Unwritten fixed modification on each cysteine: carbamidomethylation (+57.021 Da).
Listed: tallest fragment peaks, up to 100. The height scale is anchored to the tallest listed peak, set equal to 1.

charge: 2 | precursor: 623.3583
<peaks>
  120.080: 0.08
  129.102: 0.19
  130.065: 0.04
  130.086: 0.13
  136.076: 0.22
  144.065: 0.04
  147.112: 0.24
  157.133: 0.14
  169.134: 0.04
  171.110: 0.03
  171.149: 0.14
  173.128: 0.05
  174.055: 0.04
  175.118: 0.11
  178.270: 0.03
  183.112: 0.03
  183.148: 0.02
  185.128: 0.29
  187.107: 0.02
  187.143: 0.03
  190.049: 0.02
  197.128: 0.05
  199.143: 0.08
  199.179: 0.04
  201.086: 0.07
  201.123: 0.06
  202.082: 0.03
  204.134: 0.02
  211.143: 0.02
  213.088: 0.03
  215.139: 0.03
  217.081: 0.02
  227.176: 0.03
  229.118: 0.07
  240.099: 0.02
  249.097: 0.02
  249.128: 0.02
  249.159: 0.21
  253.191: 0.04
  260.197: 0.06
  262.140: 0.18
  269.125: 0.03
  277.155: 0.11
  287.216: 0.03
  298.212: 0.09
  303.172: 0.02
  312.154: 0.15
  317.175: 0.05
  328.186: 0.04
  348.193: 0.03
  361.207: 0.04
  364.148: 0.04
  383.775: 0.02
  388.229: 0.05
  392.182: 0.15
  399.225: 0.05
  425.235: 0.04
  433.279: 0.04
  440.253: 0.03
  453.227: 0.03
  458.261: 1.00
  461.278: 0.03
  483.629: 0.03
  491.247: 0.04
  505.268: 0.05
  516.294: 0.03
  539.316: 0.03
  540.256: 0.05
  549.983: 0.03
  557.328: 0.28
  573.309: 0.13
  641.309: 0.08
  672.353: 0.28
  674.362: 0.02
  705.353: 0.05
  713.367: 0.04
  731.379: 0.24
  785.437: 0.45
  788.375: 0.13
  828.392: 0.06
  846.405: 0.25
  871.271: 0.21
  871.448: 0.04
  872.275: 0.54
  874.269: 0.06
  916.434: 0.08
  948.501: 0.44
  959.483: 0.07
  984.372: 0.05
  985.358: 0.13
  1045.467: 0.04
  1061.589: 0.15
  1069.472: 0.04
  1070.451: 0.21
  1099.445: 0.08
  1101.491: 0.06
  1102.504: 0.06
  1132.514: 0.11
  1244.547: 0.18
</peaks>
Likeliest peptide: LAIYLDVPVDK, very high, 99%
Modified residues: none | Formula: C59H96N12O17 | Monoisotopic mass: 1244.7016 Da | Error: +0.3 ppm | Explained intensity: 53% | Backbone bonds with an ion: 9 of 10 | Source protein: NADH dehydrogenase [ubiquinone] 1 alpha subcomplex subunit 10, mitochondrial (g.27395, A0A1B6FVR3) | Residues: 232-242 | Measured neutral mass: 1244.702 Da | Specificity: one end was not made by the enzyme | Order taken from the database: L1-A2
Annotation: 458.261 y4, 785.437 y7, 948.501 y8, 185.128 b2, 672.353 y6, 557.328 y5, 147.112 y1, 136.076 imm. Y, 249.159 int. IY-CO, 129.102 y1-H2O, 262.140 y2, 1061.589 y9, 312.154 int. DVP, 392.182 int. YLD, 157.133 a2, 130.086 y1-NH3, 277.155 int. IY, 298.212 b3, 229.118 int. LD, 201.123 int. LD-CO, 197.128 int. VP, 505.268 int. IYLD, 361.207 y3, 169.134 int. VP-CO, 433.279 a4, 491.247 int. YLDV, 425.235 int. LDVP, 328.186 int. LDV, 461.278 b4, 440.253 y4-H2O, 348.193 int. AIY, 539.316 y5-H2O

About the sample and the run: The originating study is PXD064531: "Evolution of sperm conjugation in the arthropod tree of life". Recorded for this sample: organism: Cuerna striata; material: spermatostyles (pooled from several males); extract: SDS-PAGE gel slice, in-gel tryptic digest; fraction: gel slice 3. The digesting enzyme was trypsin. Spectra were acquired on Orbitrap Fusion Lumos.